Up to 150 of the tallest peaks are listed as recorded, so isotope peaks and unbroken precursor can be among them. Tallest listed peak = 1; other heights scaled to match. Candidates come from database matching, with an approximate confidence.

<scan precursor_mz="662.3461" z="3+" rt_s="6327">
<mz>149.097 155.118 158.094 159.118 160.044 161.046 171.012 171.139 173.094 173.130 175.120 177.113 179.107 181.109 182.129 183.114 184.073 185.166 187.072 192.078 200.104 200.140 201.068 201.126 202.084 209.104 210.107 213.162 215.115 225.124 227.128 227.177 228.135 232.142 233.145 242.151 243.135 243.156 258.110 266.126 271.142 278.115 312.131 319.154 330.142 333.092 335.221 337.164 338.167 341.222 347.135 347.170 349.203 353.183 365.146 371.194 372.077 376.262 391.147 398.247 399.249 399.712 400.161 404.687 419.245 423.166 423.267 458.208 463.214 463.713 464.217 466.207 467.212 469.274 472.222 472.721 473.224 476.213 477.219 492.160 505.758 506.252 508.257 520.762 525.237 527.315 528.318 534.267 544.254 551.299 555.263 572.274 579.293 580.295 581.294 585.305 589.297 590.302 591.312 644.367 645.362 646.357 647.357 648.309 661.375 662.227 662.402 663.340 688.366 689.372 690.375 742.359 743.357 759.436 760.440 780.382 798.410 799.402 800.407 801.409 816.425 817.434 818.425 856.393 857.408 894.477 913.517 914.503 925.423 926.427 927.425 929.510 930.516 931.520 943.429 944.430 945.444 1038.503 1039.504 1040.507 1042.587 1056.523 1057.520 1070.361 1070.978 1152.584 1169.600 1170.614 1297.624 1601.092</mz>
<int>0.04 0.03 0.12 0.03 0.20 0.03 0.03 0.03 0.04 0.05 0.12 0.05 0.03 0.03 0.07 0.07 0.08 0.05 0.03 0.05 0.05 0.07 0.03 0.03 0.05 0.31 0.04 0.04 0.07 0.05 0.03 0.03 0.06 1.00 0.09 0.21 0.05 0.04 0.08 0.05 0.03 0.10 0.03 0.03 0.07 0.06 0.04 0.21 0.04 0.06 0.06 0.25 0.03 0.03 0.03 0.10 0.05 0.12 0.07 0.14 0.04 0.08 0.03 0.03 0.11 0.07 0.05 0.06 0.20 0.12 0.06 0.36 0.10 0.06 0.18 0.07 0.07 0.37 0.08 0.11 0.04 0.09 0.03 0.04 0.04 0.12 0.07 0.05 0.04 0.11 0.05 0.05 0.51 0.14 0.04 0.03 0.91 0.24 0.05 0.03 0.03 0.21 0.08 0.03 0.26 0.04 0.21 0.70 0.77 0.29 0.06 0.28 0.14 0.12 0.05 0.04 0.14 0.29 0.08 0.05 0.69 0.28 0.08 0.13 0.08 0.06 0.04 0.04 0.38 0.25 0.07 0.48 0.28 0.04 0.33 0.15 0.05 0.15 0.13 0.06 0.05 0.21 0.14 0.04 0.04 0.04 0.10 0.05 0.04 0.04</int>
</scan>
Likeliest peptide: AHQEIYNSLLQVLEDGR (firm)
Modified residues: none; Molecular formula: C86H137N25O29; Calculated monoisotopic mass: 1984.0014 Da; Matched intensity: 74%; Cleavages seen: 15 of 16; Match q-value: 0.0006; Protein: ATP-dependent Clp protease ATP-binding subunit ClpC1 (clpC1, A0R574); Location: 630-646; Species: Mycolicibacterium smegmatis; Measured neutral mass: 1984.016 Da
Peak assignments:
* 175.120 = y1
* 232.142 = y2
* 347.170 = y3
* 476.213 = y4
* 589.297 = y5
* 688.366 = y6
* 816.425 = y7
* 929.510 = y8
* 1042.587 = y9
* 209.104 = b2
* 337.164 = b3
* 466.207 = b4
* 579.293 = b5
* 742.359 = b6
* 856.393 = b7
* 943.429 = b8
* 472.222 = b8++
* 1056.523 = b9
* 1169.600 = b10
* 585.305 = b10++
* 158.094 = y1-NH3
* 215.115 = y2-NH3
* 330.142 = y3-NH3
* 572.274 = y5-NH3
* 798.410 = y7-H2O
* 799.402 = y7-NH3
* 399.712 = y7-H2O++
* 319.154 = b3-H2O
* 925.423 = b8-H2O
* 463.214 = b8-H2O++
* 1038.503 = b9-H2O
* 1152.584 = b10-NH3
* 181.109 = a2
* 551.299 = a5
* 173.130 = internal SL-CO
* 183.114 = internal SL-H2O
* 184.073 = internal NS-H2O
* 185.166 = internal VL-CO
* 200.140 = internal QV-CO
* 201.126 = internal SL
* 202.084 = internal NS
* 213.162 = internal VL
* 225.124 = internal EI-H2O
* 227.177 = internal LL
* 228.135 = internal QV
* 242.151 = internal LQ
* 243.135 = internal EI
* 258.110 = internal QE
* 266.126 = internal HQ
* 278.115 = internal YN
* 341.222 = internal LQV
* 347.135 = internal YNS-H2O
* 353.183 = internal QEI-H2O
* 365.146 = internal YNS
* 371.194 = internal QEI
* 508.257 = internal HQEI
* 210.107 = b2 isotope
* 233.145 = y2 isotope
* 243.156 = internal LQ isotope
* 338.167 = b3 isotope
* 463.713 = b8-H2O++ isotope
* 464.217 = b8-H2O++ 2nd isotope
* 467.212 = b4 isotope
* 472.721 = b8++ isotope
* 473.224 = b8++ 2nd isotope
* 477.219 = y4 isotope
* 580.295 = b5 isotope
* 581.294 = b5 2nd isotope
* 590.302 = y5 isotope
* 689.372 = y6 isotope
* 690.375 = y6 2nd isotope
* 743.357 = b6 isotope
* 800.407 = y7-NH3 isotope
* 801.409 = y7-NH3 2nd isotope
* 817.434 = y7 isotope
* 926.427 = b8-H2O isotope
* 927.425 = b8-H2O 2nd isotope
* 930.516 = y8 isotope
* 931.520 = y8 2nd isotope
* 944.430 = b8 isotope
* 1039.504 = b9-H2O isotope
* 1040.507 = b9-H2O 2nd isotope
* 1057.520 = b9 isotope

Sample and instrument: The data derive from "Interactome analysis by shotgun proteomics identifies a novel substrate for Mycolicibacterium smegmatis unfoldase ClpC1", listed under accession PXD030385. Organism(s): Mycolicibacterium smegmatis MC2 155. Sample details: strain: MC2155; treatment: anti-FLAG co-immunoprecipitation. Digestion enzyme: trypsin. MS/MS acquired on Q Exactive.